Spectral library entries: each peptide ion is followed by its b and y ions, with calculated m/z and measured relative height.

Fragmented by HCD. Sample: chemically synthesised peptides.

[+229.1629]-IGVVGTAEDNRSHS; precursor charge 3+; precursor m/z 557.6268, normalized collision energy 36
106.050 / 2 = y1
243.109 / 5 = y2
300.646 / 11 = y5(2+)
330.141 / 3 = y3
343.254 / 7 = b1
358.160 / 3 = y6(2+)
400.276 / 22 = b2
422.681 / 7 = y7(2+)
458.199 / 9 = y8(2+)
486.242 / 2 = y4
499.344 / 100 = b3
508.723 / 4 = y9(2+)
586.768 / 1 = y11(2+)
598.413 / 34 = b4
600.285 / 19 = y5
655.434 / 39 = b5
671.370 / 10 = b11(2+)
714.886 / 11 = b12(2+)
756.482 / 15 = b6
827.519 / 4 = b7
844.354 / 22 = y7
915.391 / 15 = y8
956.561 / 1 = b8
1016.439 / 3 = y9
1071.588 / 2 = b9
1073.461 / 9 = y10

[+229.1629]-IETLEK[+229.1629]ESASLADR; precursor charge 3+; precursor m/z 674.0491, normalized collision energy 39
175.119 / 100 = y1
343.254 / 23 = b1
361.183 / 5 = y3
472.297 / 18 = b2
561.299 / 5 = y5
573.345 / 14 = b3
586.868 / 9 = b6(2+)
603.338 / 14 = y9(2+)
651.389 / 9 = b7(2+)
686.429 / 9 = b4
694.906 / 5 = b8(2+)
719.368 / 14 = y7
730.424 / 9 = b9(2+)
773.940 / 14 = b10(2+)
774.925 / 14 = y12(2+)
815.471 / 9 = b5
830.482 / 5 = b11(2+)
839.446 / 9 = y13(2+)
923.514 / 18 = b13(2+)

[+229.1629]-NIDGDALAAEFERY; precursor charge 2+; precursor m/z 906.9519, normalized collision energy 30
182.081 / 2 = y1
338.182 / 12 = y2
344.213 / 37 = b1
457.297 / 30 = b2
572.324 / 100 = b3
614.293 / 18 = y4
629.346 / 4 = b4
743.336 / 4 = y5
744.373 / 34 = b5
814.373 / 4 = y6
815.410 / 10 = b6
816.415 / 17 = b13(2+)
885.410 / 6 = y7
928.494 / 10 = b7
999.531 / 7 = b8
1069.531 / 30 = y9
1199.611 / 9 = b10
1241.580 / 42 = y11
1356.607 / 12 = y12
1469.691 / 4 = y13

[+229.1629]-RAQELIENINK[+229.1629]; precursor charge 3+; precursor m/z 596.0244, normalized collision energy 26
357.708 / 17 = b4(2+)
376.276 / 17 = y1
414.250 / 33 = b5(2+)
470.793 / 50 = b6(2+)
490.319 / 100 = y2
535.314 / 83 = b7(2+)
592.335 / 100 = b8(2+)
603.403 / 17 = y3
648.877 / 50 = b9(2+)
717.446 / 33 = y4
846.488 / 33 = y5

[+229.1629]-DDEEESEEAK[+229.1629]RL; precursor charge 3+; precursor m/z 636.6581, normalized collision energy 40
132.102 / 8 = y1
288.203 / 15 = y2
323.234 / 7 = y3(2+)
345.197 / 51 = b1
358.753 / 59 = y4(2+)
423.274 / 73 = y5(2+)
460.224 / 100 = b2
487.795 / 11 = y6(2+)
531.311 / 69 = y7(2+)
589.267 / 86 = b3
595.833 / 41 = y8(2+)
660.354 / 27 = y9(2+)
718.309 / 91 = b4
724.875 / 57 = y10(2+)
782.389 / 51 = y11(2+)
810.886 / 52 = b10(2+)
847.352 / 74 = b5
934.384 / 32 = b6
1061.615 / 12 = y7
1063.427 / 31 = b7
1192.469 / 20 = b8